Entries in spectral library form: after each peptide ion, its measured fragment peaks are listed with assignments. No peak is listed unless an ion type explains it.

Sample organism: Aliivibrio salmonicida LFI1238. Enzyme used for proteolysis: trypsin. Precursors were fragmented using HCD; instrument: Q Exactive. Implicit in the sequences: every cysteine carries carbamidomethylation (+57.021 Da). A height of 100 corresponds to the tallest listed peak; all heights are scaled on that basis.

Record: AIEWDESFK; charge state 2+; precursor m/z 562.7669
84.045 ... 5 "imm E-H2O", 84.081 ... 11 "imm K-NH3", 86.097 ... 100 "imm L/I", 88.040 ... 2 "imm D", 102.055 ... 7 "imm E",
120.081 ... 13 "imm F", 129.102 ... 13 "y1-H2O", 130.086 ... 5 "y1-NH3", 147.113 ... 10 "y1", 157.134 ... 98 "a2",
159.092 ... 6 "imm W", 185.129 ... 28 "b2", 215.139 ... 4 "internal IE-CO", 217.082 ... 1 "internal ES", 243.134 ... 3 "internal IE",
245.077 ... 5 "internal DE", 294.181 ... 5 "y2", 302.114 ... 1 "internal WD", 314.098 ... 3 "internal DES-H2O", 314.171 ... 2 "b3",
332.109 ... 2 "internal DES", 381.213 ... 8 "y3", 413.145 ... 3 "internal EWD-H2O", 431.155 ... 1 "internal EWD", 492.245 ... 3 "y4-H2O",
510.256 ... 5 "y4", 625.283 ... 7 "y5", 811.361 ... 7 "y6", 922.394 ... 2 "y7-H2O", 940.404 ... 6 "y7"
Reliability: 99%

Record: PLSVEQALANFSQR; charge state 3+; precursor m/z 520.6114
120.081 ... 84 "imm F", 157.133 ... 15 "internal AL-CO", 175.119 ... 41 "y1", 183.149 ... 23 "a2", 185.128 ... 15 "internal AL",
186.087 ... 11 "internal AN", 187.107 ... 12 "internal SV", 201.123 ... 12 "internal LS", 211.144 ... 18 "b2", 216.098 ... 8 "internal SQ",
240.097 ... 12 "internal EQ-H2O", 258.108 ... 9 "internal EQ", 280.165 ... 20 "b3-H2O", 286.151 ... 9 "y2-NH3", 298.176 ... 23 "b3",
303.178 ... 12 "y2", 373.182 ... 8 "y3-NH3", 379.233 ... 18 "b4-H2O", 390.209 ... 44 "y3", 397.244 ... 15 "b4",
526.287 ... 29 "b5", 537.277 ... 36 "y4", 634.291 ... 15 "y5-NH3", 651.320 ... 77 "y5", 654.345 ... 35 "b6",
705.330 ... 21 "y6-NH3", 707.373 ... 10 "b7-H2O", 722.357 ... 100 "y6", 725.382 ... 32 "b7", 835.441 ... 25 "y7",
906.475 ... 11 "y8"
Reliability: 99%

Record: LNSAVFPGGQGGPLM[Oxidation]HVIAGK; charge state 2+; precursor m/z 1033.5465
147.111 ... 10 "y1", 202.080 ... 26 "internal NS", 204.132 ... 28 "y2", 228.132 ... 36 "b2", 255.106 ... 14 "internal NSA-H2O",
258.145 ... 35 "y3-NH3", 273.119 ... 45 "internal NSA", 275.171 ... 52 "y3", 297.155 ... 38 "b3-H2O", 315.166 ... 33 "b3",
340.162 ... 17 "internal PGGQ", 368.192 ... 51 "b4-H2O", 369.174 ... 24 "b4-NH3", 372.187 ... 51 "internal NSAV", 386.203 ... 35 "b4",
388.255 ... 44 "y4", 457.277 ... 16 "a5", 467.261 ... 12 "b5-H2O", 468.242 ... 13 "b5-NH3", 485.271 ... 21 "b5",
487.324 ... 12 "y5", 615.312 ... 11 "b6-NH3", 624.383 ... 20 "y6", 685.880 ... 22 "y15-CH4SO^2", 717.879 ... 36 "y15^2",
759.415 ... 14 "y16-CH4SO^2", 791.413 ... 19 "y16^2", 917.556 ... 11 "y9-CH4SO", 981.553 ... 9 "y9", 1031.597 ... 14 "y11-CH4SO",
1095.600 ... 17 "y11", 1273.701 ... 13 "y14-CH4SO", 1337.701 ... 13 "y14", 1370.754 ... 100 "y15-CH4SO", 1434.753 ... 89 "y15",
1517.823 ... 22 "y16-CH4SO", 1518.826 ... 23 "y16-CH4SO isotope", 1581.820 ... 20 "y16", 1582.823 ... 22 "y16 isotope"
Reliability: 98%

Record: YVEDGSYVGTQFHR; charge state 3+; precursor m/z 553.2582
120.081 ... 8 "imm F", 136.076 ... 100 "imm Y", 175.119 ... 17 "y1", 201.123 ... 4 "internal VE-CO", 223.107 ... 3 "internal SY-CO",
227.066 ... 5 "internal ED-H2O", 229.118 ... 3 "internal VE", 235.144 ... 66 "a2", 242.077 ... 2 "internal DGS-H2O", 245.077 ... 3 "internal ED",
251.103 ... 3 "internal SY", 260.087 ... 3 "internal DGS", 263.139 ... 12 "b2", 290.113 ... 4 "internal GSY-H2O", 308.123 ... 2 "internal GSY",
312.177 ... 6 "y2", 373.190 ... 2 "y6^2", 422.725 ... 2 "y7^2", 459.246 ... 7 "y3", 587.304 ... 7 "y4",
688.351 ... 6 "y5", 727.363 ... 3 "y6-H2O", 728.354 ... 3 "y6-NH3", 745.373 ... 48 "y6", 826.431 ... 2 "y7-H2O",
844.441 ... 18 "y7", 1007.505 ... 6 "y8", 1151.561 ... 2 "y10"
Reliability: 99%

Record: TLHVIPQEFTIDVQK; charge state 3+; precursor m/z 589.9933
129.102 ... 27 "y1-H2O", 130.086 ... 12 "y1-NH3", 147.113 ... 21 "y1", 187.107 ... 10 "internal DV-CO", 187.144 ... 29 "a2",
197.128 ... 12 "b2-H2O", 198.124 ... 8 "internal PQ-CO", 209.139 ... 10 "internal HV-CO", 215.103 ... 9 "internal DV", 215.139 ... 18 "b2",
221.128 ... 11 "internal FT-CO", 226.118 ... 39 "internal PQ", 228.134 ... 16 "internal VQ", 231.113 ... 10 "internal FT-H2O", 237.135 ... 19 "internal HV",
249.123 ... 17 "internal FT", 257.161 ... 18 "y2-H2O", 258.145 ... 34 "y2-NH3", 275.171 ... 27 "y2", 330.166 ... 26 "internal TID",
350.218 ... 20 "internal LHV", 352.198 ... 81 "b3", 355.161 ... 25 "internal PQE", 374.240 ... 26 "y3", 423.271 ... 10 "a4",
451.266 ... 100 "b4", 489.267 ... 42 "y4", 536.356 ... 14 "a5", 546.340 ... 10 "b5-H2O", 564.350 ... 85 "b5",
594.299 ... 79 "y10-NH3^2", 602.350 ... 35 "y5", 661.403 ... 8 "b6", 703.398 ... 55 "y6", 789.463 ... 11 "b7",
850.467 ... 28 "y7", 918.503 ... 14 "b8", 979.508 ... 13 "y8"
Reliability: 99%

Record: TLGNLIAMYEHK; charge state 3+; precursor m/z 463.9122
102.055 ... 5 "imm E", 104.053 ... 8 "imm M", 110.071 ... 25 "imm H", 129.102 ... 20 "y1-H2O", 130.086 ... 8 "y1-NH3",
136.076 ... 22 "imm Y", 147.113 ... 15 "y1", 187.144 ... 100 "a2", 197.128 ... 5 "b2-H2O", 215.139 ... 15 "b2",
266.161 ... 13 "y2-H2O", 284.171 ... 21 "y2", 285.156 ... 28 "internal LGN", 386.203 ... 5 "b4", 395.203 ... 4 "y3-H2O",
499.288 ... 6 "b5", 576.277 ... 9 "y4", 707.318 ... 8 "y5", 778.354 ... 27 "y6", 891.438 ... 7 "y7"
Reliability: 99%